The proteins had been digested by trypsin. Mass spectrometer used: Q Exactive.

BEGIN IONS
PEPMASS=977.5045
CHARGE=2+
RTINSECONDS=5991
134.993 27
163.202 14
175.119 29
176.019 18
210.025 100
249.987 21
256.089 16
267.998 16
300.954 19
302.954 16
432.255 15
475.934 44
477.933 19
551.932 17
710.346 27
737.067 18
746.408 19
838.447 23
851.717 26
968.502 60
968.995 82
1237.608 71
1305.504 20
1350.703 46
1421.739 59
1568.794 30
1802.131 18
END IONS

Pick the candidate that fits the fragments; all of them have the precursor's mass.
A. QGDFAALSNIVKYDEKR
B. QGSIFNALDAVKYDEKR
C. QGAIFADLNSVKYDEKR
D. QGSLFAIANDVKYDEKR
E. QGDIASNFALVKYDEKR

D
Matching b and y ions: 4 for A, 6 for B, 4 for C, 8 for D and 4 for E.

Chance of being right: 99%
Fragment assignments: y1+ 175.12, y3+ 432.26, y5+ 710.35, y6+ 838.45, y10+ 1237.61, y11+ 1350.70, y12+ 1421.74, y13+ 1568.79, b3-NH3+ 256.09, prec-H2O++ 968.50, prec-NH3++ 969.00